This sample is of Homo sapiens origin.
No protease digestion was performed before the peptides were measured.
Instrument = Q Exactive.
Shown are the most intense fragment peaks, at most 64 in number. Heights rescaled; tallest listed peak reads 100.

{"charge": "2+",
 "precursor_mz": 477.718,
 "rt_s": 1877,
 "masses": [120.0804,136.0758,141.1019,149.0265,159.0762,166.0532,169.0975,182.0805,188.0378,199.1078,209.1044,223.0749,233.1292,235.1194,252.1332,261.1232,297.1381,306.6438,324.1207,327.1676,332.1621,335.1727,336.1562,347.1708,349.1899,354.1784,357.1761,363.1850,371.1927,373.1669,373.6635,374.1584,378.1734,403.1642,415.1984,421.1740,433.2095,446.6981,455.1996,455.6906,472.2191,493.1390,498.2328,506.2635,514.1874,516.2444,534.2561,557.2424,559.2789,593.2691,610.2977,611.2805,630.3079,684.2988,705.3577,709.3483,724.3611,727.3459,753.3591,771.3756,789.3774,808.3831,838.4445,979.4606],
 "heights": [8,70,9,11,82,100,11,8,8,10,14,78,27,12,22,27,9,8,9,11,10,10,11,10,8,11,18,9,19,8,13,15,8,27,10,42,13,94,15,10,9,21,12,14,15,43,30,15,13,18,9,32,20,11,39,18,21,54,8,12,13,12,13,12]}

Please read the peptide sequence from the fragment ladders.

With a charge of 2+, the precursor at m/z 477.718 amounts to 953.421 Da as a neutral molecule.

y series from the C-terminal end, starting value H2O + H+ (19.018):
y1 166.0532: +147.0354 = M(+15.99)
y2 223.0749: +57.0217 = G
y3 324.1207: +101.0458 = T
y4 421.1740: +97.0533 = P
Subtracting the last y ion from MH+: 533.25 = unidentified residues

b-ion series, N-terminus onward, starting at 1.007 (a proton):
b2 261.1232: +260.1159 = a gap, perhaps L/I + M(+15.99), or P + Y
b3 332.1621: +71.0389 = A
b4 433.2095: +101.0474 = T
b5 534.2561: +101.0466 = T
b ion 789.3774: +255.1213 = unidentified residues
Step from the final b ion to the whole peptide (MH+ - H2O): 147.04 = M(+15.99)

Together the steps give [260.1159 Da]ATTPTGM(+15.99), with each open stretch written as its mass.

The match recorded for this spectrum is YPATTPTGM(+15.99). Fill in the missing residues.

260.1159 = YP (calculated 260.116)
The whole peptide comes to 953.416 Da, against 953.421 measured.

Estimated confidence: secure, 99%
Labelled peaks:
166.0532 → y1
223.0749 → y2
324.1207 → y3
421.1740 → y4
261.1232 → b2
332.1621 → b3
433.2095 → b4
534.2561 → b5
789.3774 → b8
159.0762 → y2-CH4SO
357.1761 → y4-CH4SO
403.1642 → y4-H2O
630.3079 → y7-CH4SO
415.1984 → b4-H2O
516.2444 → b5-H2O
233.1292 → a2
506.2635 → a5
371.1927 → int PATT
136.0758 → imm Y